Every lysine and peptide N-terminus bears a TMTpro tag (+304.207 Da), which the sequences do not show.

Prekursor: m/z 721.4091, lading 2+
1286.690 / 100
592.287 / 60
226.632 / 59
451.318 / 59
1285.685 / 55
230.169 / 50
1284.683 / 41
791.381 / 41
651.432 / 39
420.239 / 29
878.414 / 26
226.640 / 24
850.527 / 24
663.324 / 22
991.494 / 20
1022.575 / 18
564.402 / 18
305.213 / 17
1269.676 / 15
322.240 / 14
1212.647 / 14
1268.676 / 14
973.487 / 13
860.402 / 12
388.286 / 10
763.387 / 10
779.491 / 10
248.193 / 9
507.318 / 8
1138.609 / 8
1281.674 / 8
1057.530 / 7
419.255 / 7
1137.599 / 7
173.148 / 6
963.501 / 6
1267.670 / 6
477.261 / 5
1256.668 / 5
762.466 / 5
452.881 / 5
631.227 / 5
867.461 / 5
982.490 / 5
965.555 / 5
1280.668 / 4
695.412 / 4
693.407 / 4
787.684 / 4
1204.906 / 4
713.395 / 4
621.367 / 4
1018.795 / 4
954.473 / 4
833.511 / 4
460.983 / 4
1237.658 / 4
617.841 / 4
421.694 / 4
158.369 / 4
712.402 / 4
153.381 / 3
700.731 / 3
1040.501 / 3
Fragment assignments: [(451.318, "y1"), (564.402, "y2"), (651.432, "y3"), (779.491, "y4"), (850.527, "y5"), (965.555, "y6"), (1022.575, "y7"), (420.239, "b1"), (477.261, "b2"), (592.287, "b3"), (663.324, "b4"), (791.381, "b5"), (878.414, "b6"), (991.494, "b7"), (762.466, "y4-NH3"), (860.402, "b6-H2O"), (973.487, "b7-H2O"), (763.387, "a5"), (963.501, "a7"), (712.402, "precursor-H2O++"), (305.213, "intact tag")]
First choice: DGDAQSLK
Probability: 99%
Modifications: only the fixed ones; Precursor error: -2.3 ppm; Intensity explained: 44%; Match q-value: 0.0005; Protein match: Ubiquitin carboxyl-terminal hydrolase 15 (Usp15, Q8R5H1)

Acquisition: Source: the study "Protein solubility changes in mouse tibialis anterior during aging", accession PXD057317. Organism of origin: Mus musculus. Recorded for this sample: material: tibialis anterior muscle; fraction: 54. The sample was digested using trypsin. Instrument: Orbitrap Exploris 480; fragmentation: HCD.